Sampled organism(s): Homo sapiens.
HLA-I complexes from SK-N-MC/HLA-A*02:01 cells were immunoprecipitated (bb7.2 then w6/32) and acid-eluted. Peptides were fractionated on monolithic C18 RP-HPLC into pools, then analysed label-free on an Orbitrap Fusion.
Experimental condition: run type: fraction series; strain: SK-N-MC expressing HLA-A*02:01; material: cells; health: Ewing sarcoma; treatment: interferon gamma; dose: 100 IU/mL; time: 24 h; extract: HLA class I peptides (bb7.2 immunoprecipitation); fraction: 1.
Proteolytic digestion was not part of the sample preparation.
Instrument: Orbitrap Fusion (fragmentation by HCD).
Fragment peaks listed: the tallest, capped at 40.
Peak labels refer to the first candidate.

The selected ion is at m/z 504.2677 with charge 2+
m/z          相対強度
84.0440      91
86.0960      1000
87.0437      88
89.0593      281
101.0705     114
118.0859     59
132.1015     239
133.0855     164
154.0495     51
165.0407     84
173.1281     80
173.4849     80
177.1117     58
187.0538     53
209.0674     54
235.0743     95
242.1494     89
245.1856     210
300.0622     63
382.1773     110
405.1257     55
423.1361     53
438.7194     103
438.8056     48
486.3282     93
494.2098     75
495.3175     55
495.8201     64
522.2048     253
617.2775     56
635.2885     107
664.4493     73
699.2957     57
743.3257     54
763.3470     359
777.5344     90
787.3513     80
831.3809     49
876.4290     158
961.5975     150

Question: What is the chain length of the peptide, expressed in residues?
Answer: The peptide has 9 residues.

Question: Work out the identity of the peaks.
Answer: 132.1015 = y_1 +L; 245.1856 = y_2 +L; 486.3282 = y_4 +LQ; 235.0743 = b_2 +SM[Oxidation]; 423.1361 = b_4 +MG; 522.2048 = b_5 +V; 635.2885 = b_6 +L; 763.3470 = b_7 +Q; 876.4290 = b_8 +L; 405.1257 = b_4-H2O; 617.2775 = b_6-H2O; 494.2098 = a_5; 242.1494 = int(LQ); 84.0440 = immonium Q-NH3; 86.0960 = immonium L/I; 101.0705 = immonium Q

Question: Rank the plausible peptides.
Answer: SM[Oxidation]MGVLQLL (90%); SMM[Oxidation]GVLQLL (5%)
The site of the modification is ambiguous.

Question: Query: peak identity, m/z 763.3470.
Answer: The m/z 763.3470 peak is b_7, meaning the first 7 residues (SMMGVLQ), charge 1+.

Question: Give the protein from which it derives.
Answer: Ceramide synthase 2 (CERS2, Q96G23), residues 307 to 315.

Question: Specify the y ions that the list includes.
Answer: y1, y2 and y4.

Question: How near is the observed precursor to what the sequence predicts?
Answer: Taking 504.2668 as the calculated m/z, the error equals +1.7 ppm.